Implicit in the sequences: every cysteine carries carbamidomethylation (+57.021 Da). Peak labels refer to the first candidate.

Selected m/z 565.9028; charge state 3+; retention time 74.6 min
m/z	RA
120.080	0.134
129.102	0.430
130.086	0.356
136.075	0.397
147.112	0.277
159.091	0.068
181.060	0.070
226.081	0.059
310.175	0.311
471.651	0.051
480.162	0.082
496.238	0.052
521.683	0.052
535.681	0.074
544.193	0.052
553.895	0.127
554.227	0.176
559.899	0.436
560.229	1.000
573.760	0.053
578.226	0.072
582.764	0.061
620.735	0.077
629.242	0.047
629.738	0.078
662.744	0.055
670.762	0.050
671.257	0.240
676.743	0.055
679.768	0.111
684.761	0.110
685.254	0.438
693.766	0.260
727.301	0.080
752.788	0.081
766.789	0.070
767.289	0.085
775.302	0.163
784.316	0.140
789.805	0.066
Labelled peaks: 560.229 is prec-NH3^3, 559.899 is prec-H2O^3, 129.102 is y1-H2O, 136.075 is Y immonium, 130.086 is y1-NH3, 310.175 is y2, 147.112 is y1, 784.316 is y12^2, 120.080 is F immonium, 727.301 is y11^2, 226.081 is b2-NH3, 496.238 is y4
Rank 1: QNCELFEQLGEYK with a calcium ion in place of two protons (+37.947 Da) (unlocalised), uncertain, 40%; alternatively something unlisted, uncertain, 60%

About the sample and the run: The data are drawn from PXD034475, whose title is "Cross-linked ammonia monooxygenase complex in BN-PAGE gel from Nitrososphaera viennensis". Material from Nitrososphaera viennensis EN76 was analysed. Sample conditions: strain: EN76; material: membrane protein complex (ammonia monooxygenase band); treatment: DSSO cross-linking; medium: freshwater medium with ammonium chloride and pyruvate, continuous culture; extract: DDM membrane extract, BN-PAGE band 7. Proteins were cut into peptides with trypsin. Fragmentation by HCD; spectra measured on Q Exactive HF.